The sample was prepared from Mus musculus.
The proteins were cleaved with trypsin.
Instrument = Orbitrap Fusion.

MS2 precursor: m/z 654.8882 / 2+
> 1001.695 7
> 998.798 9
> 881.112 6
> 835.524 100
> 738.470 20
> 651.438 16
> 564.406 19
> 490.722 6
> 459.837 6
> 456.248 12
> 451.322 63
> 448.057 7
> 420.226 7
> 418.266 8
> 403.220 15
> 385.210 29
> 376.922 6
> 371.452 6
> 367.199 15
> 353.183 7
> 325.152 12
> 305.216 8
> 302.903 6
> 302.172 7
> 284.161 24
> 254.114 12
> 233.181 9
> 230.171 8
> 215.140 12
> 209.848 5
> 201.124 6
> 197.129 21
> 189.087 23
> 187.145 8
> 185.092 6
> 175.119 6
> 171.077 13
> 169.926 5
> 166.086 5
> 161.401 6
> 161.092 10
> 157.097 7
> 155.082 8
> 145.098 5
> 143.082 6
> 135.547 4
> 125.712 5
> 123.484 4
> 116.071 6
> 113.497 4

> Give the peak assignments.
internal PS-CO 157.097, a(2) 161.092, b(2)-H2O 171.077, internal PS 185.092, internal TL-CO 187.145, b(2) 189.087, internal TL-H2O 197.129, internal SL 201.124, internal TL 215.140, b(3)-H2O 284.161, b(3) 302.172, intact tag 305.216, b(4)-H2O 385.210, b(4) 403.220, y(5)++ 418.266, y(1) 451.322, b(5)-H2O 456.248, y(2) 564.406, y(3) 651.438, y(4) 738.470, y(5) 835.524

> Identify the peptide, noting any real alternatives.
{"STLTAPSSLK[+304.2071]": "99%"}

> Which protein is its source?
SEC24 homolog B, COPII coat complex component (Sec24b, Q80ZX0), residues 1046 to 1055.